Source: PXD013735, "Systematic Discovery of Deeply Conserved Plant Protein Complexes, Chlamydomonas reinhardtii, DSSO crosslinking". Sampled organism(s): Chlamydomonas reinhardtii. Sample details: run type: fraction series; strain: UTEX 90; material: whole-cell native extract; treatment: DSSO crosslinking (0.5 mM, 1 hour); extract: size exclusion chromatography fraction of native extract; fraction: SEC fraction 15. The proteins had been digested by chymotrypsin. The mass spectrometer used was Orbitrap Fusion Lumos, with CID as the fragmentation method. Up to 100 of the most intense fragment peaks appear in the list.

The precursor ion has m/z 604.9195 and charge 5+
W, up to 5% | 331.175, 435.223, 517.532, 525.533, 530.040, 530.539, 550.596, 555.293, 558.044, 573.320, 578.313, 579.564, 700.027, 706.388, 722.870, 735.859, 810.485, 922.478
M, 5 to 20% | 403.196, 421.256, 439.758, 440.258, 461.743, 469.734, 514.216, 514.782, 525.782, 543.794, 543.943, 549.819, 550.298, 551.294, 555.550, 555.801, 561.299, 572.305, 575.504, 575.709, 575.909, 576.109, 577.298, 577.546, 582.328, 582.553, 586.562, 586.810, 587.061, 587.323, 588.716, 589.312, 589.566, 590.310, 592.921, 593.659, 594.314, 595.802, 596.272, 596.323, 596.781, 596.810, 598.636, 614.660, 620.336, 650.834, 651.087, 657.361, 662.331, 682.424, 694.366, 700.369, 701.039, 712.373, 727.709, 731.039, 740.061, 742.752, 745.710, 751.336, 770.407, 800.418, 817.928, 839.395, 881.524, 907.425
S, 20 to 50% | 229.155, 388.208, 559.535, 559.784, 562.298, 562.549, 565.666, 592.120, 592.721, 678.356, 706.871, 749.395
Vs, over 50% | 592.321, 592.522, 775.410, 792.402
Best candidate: ARENAGIKGKM[Oxidation]GREDIVKEFPGAEVRF (90%)
Elemental formula: C131H214N40O40S
Mass error: -1.7 ppm
Matched intensity: 37%
Bonds covered: 11 of 26
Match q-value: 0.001
Protein match: Divinyl chlorophyllide a 8-vinyl-reductase, chloroplastic (CHLRE_01g042800v5, A8HMQ3)
Location: 115-141
Taxon: Chlamydomonas reinhardtii
Observed mass: 3019.561 Da
Ion assignments: y7^2 388.21, y3 421.26, y8^2 461.74, b15^3 543.94, y4 550.30, b11^2 586.81, y10^2 590.31, p-64^5 592.12, p-64^5+i 592.32, p-64^5+2i 592.52, p-64^5+3i 592.72, b17^3 614.66, b18^3 657.36, y6 678.36, b7-18 694.37, b19^3 700.37, b7 712.37, y19^3 727.71, b20^3 749.40, y20^3 770.41, y7 775.41, y8 922.48